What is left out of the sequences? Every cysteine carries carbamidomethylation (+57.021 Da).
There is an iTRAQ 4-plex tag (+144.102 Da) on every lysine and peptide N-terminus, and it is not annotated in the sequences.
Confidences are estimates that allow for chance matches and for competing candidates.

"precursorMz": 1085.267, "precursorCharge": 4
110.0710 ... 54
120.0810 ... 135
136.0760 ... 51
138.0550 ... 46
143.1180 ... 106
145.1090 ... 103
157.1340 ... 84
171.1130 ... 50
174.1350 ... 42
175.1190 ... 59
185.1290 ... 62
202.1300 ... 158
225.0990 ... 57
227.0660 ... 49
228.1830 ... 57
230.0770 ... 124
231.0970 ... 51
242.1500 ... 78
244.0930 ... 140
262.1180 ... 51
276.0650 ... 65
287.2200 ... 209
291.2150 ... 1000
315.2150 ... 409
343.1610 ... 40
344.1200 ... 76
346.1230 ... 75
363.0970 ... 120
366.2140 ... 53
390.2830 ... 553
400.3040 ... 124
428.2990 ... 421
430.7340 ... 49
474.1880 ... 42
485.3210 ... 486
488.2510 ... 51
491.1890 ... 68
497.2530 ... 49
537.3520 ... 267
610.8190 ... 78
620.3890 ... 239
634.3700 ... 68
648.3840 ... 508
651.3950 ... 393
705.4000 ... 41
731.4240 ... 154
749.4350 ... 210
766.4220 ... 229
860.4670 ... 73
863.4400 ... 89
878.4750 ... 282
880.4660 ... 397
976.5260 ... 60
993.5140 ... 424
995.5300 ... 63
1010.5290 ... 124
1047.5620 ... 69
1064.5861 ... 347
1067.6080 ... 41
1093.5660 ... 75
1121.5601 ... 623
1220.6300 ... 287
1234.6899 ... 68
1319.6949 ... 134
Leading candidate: GILGYTEDQVVSCDFNSNSHSSTFDAGAGIALNDNFVK
ID confidence: 0.99
Close rivals: none close
Mods: only the fixed ones; Elemental formula: C182[13C]6H285N49[15N]2O65S; Monoisotopic mass: 4337.0426 Da; Explained intensity: 89%; Cleavages seen: 18 of 37; Precursor neutral mass: 4337.039 Da; Residues the ladder does not order: D8-Q9, S12-A28, G29-I30, A31-L32
Annotated peaks: 110.0710 (Imm-H); 120.0810 (Imm-F); 136.0760 (Imm-Y); 143.1180 (internal-LG-28); 145.1090 (tag ion); 157.1340 (internal-IA-28); 171.1130 (internal-LG); 174.1350 (a1); 185.1290 (internal-IA); 202.1300 (b1); 225.0990 (internal-SH); 230.0770 (internal-ND); 231.0970 (internal-TE); 242.1500 (internal-AGI); 244.0930 (internal-DQ); 262.1180 (internal-FN); 276.0650 (internal-CD); 287.2200 (a2); 291.2150 (y1); 315.2150 (b2); 343.1610 (internal-DQV); 344.1200 (internal-NDN); 346.1230 (internal-TED); 363.0970 (internal-SCD); 390.2830 (y2); 400.3040 (a3); 428.2990 (b3); 485.3210 (b4); 491.1890 (internal-NDNF); 537.3520 (y3); 620.3890 (a5); 634.3700 (y4-17); 648.3840 (b5); 651.3950 (y4); 731.4240 (b6-18); 749.4350 (b6); 766.4220 (y5); 860.4670 (b7-18); 863.4400 (y6-17); 878.4750 (b7); 880.4660 (y6); 976.5260 (y7-17); 1047.5620 (y8-17); 1064.5861 (y8); 1093.5660 (a9); 1121.5601 (b9); 1220.6300 (b10); 1234.6899 (y10); 1319.6949 (b11)

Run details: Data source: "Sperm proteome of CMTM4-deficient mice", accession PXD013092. This sample is of Mus musculus origin. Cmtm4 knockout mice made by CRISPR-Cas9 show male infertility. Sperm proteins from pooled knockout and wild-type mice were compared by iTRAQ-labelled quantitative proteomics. Conditions of this sample: material: sperm; itraq mix: Cmtm4 knockout and wild type. Proteins were subjected to digestion with trypsin. Measured on Q Exactive.